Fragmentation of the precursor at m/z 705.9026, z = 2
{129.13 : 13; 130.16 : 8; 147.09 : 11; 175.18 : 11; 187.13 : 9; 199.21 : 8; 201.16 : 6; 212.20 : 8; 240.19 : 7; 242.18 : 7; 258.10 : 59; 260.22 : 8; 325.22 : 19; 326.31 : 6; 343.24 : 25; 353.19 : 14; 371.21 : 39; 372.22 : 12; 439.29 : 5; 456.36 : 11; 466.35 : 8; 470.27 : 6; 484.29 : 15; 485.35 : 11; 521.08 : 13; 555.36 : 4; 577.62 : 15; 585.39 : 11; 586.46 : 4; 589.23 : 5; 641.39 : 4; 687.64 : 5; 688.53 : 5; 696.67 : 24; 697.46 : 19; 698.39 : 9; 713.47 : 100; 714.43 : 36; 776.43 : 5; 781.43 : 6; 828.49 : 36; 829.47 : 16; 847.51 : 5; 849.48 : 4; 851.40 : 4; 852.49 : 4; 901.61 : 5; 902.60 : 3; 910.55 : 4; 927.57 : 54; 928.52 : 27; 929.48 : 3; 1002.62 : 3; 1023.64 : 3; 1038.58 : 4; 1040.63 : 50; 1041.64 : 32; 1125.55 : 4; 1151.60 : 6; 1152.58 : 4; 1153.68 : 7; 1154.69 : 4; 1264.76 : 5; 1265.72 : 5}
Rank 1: EGAIIVDPARELK [firm]
Theoretical neutral mass: 1409.7878 Da
Share of listed intensity explained: 77%
Protein: Protein unc-45 homolog A (UNC45A, Q9H3U1)
Organism: Homo sapiens
Measured neutral mass: 1409.791 Da
What each peak is:
147.09,y1
260.22,y2
713.47,y6
828.49,y7
927.57,y8
1040.63,y9
521.08,y9(2+)
1153.68,y10
577.62,y10(2+)
641.39,y12(2+)
187.13,b2
258.10,b3
371.21,b4
484.29,b5
698.39,b7
1151.60,b11
129.13,y1-18
242.18,y2-18
910.55,y8-17
1023.64,y9-17
240.19,b3-18
353.19,b4-18
466.35,b5-18
849.48,b9-17
343.24,a4
456.36,a5
555.36,a6
696.67,precursor-18(2+)
714.43,y6+i
829.47,y7+i
928.52,y8+i
1041.64,y9+i
1152.58,b11+i
1154.69,y10+i

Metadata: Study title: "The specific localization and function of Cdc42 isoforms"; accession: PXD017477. Species of origin: Homo sapiens. The sample: strain: HEK; material: cell lysate; extract: GFP-Trap immunoprecipitation, on-bead trypsin/LysC digest; time: 2 days after transfection. Digested with trypsin. Fragmentation was carried out by HCD, with Orbitrap Fusion as the instrument. Low-resolution MS/MS; allow 0.5 m/z on fragment masses.